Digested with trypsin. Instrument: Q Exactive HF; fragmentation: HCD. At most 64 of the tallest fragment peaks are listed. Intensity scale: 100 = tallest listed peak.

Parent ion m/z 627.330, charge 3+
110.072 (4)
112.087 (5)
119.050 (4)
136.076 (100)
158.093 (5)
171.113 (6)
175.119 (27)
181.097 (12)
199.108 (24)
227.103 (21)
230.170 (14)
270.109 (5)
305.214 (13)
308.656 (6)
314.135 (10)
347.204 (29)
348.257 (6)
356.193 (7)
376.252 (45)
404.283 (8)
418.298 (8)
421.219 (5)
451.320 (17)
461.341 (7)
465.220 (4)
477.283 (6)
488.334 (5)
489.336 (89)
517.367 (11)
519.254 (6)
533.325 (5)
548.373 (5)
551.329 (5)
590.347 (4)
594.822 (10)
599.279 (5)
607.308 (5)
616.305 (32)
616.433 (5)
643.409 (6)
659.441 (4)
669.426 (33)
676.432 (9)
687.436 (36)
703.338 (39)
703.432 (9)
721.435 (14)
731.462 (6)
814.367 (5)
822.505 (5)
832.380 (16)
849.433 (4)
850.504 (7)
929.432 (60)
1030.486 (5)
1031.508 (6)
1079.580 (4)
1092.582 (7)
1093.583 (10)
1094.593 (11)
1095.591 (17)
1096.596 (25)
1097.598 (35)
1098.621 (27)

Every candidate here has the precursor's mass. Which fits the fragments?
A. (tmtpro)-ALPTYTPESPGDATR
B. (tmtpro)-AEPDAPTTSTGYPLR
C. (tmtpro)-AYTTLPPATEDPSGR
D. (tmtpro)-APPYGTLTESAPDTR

Result: A, (tmtpro)-ALPTYTPESPGDATR. In terms of matched b and y ions, the counts are 14 for A, 3 for B, 5 for C and 2 for D.

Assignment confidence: high
Fragment annotation:
imm(R-NH3) 112.087
imm(Y) 136.076
y1-NH3 158.093
int PT-CO 171.113
y1 175.119
int PT-H2O 181.097
int PT 199.108
int PE 227.103
int PGD 270.109
tag ion 305.214
y6^2 308.656
int PES 314.135
y3 347.204
a1 348.257
b1 376.252
a2 461.341
y9^2 465.220
b2 489.336
y5 519.254
y6-NH3 599.279
y6 616.305
a4 659.441
b4-H2O 669.426
b4 687.436
y7 703.338
y8-H2O 814.367
a5 822.505
y8 832.380
b5 850.504
y9 929.432
y10 1030.486